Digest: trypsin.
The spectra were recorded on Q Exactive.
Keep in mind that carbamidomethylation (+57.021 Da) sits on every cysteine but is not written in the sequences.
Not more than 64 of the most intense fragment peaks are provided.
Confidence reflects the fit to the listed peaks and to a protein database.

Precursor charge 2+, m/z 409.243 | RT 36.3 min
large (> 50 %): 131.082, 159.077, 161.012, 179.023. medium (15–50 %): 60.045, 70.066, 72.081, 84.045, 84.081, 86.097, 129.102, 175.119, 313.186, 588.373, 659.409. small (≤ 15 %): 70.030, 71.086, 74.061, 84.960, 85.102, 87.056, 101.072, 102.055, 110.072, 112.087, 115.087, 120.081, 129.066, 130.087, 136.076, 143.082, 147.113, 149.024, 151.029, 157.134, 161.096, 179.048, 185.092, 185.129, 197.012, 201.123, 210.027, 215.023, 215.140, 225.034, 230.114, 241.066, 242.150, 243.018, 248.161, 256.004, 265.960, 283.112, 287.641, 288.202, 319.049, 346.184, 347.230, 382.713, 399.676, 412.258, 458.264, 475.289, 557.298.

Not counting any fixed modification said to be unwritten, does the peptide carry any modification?
No, none.

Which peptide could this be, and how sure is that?
SAALQVTK - 99%

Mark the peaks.
147.113  y1
248.161  y2
347.230  y3
475.289  y4
588.373  y5
659.409  y6
159.077  b2
230.114  b3
129.102  y1-18
130.087  y1-17
458.264  y4-17
60.045  a1
131.082  a2
313.186  internal ALQ
412.258  internal ALQV
72.081  immonium V
74.061  immonium T
84.045  immonium Q-17
84.081  immonium K-17
86.097  immonium L/I
101.072  immonium Q